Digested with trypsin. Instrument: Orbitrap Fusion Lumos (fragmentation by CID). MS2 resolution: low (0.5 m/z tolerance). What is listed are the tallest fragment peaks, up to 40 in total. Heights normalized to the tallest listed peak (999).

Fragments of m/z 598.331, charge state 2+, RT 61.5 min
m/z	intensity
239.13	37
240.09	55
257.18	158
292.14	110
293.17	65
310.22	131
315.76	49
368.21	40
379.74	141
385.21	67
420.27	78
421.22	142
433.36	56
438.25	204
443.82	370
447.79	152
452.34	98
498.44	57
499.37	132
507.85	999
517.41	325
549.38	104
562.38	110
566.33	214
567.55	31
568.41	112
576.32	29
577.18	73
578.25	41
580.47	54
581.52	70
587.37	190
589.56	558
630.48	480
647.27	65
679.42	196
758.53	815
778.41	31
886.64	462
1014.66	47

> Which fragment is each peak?
310.22: y2 +QY
438.25: y3 +Q
566.33: y4 +Q
679.42: y5 +L
778.41: y6 +V
517.41: b3 +[+229.1629]-STV
630.48: b4 +L
758.53: b5 +Q
886.64: b6 +Q
1014.66: b7 +Q
292.14: y2-H2O
420.27: y3-H2O
421.22: y3-NH3
549.38: y4-NH3
499.37: b3-H2O
589.56: p-H2O++

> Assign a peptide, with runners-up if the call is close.
* [+229.1629]-STVLQQQY [0.99]

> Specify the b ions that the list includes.
b3, b4, b5, b6 and b7.

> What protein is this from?
Talin-1 (TLN1, Q9Y490), residues 429 to 436.

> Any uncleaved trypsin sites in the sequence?
None present.

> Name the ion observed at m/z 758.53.
m/z: 758.53 | Ion: b5 | Description: the first 5 residues (STVLQ), charge 1+